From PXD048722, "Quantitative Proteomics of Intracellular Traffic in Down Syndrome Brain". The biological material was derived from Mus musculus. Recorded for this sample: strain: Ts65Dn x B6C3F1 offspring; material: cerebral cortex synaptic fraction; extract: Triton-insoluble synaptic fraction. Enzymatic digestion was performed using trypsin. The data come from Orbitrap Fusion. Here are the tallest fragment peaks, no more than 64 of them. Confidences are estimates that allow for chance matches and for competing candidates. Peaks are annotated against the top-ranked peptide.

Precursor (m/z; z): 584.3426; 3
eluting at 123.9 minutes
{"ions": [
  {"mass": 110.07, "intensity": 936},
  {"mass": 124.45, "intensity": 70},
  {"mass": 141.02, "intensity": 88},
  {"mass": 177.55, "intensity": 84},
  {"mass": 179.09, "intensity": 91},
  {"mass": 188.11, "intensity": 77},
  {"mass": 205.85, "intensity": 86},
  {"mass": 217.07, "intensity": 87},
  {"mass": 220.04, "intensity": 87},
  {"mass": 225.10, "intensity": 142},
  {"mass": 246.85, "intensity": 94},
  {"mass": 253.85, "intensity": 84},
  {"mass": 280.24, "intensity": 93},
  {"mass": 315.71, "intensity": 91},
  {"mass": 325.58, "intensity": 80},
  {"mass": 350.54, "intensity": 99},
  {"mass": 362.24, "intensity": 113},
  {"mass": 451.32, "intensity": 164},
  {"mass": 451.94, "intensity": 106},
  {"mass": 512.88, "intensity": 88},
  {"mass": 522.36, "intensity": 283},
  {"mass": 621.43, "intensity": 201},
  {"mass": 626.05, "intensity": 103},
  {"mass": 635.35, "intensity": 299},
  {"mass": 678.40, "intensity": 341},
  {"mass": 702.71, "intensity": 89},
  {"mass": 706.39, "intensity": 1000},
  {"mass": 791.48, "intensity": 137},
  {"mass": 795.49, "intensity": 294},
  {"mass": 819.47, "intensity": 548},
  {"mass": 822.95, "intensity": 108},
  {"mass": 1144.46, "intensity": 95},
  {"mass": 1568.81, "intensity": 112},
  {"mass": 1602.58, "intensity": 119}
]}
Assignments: 110.07 (immonium H) | 225.10 (internal HS) | 362.24 (b1) | 451.32 (y1) | 522.36 (y2) | 621.43 (y3) | 635.35 (b4) | 678.40 (a5) | 706.39 (b5) | 791.48 (a6) | 795.49 (y5) | 819.47 (b6)
Suggested sequence: [TMTpro]-GLCGAIHSSVAK[TMTpro] (0.99)
Modified residues: a TMTpro tag on the N-terminus and a TMTpro tag on K12 | Elemental formula: C64[13C]14H133N17[15N]4O21S | Calculated mass: 1750.0057 Da | Organism: Mus musculus | Precursor neutral mass: 1750.006 Da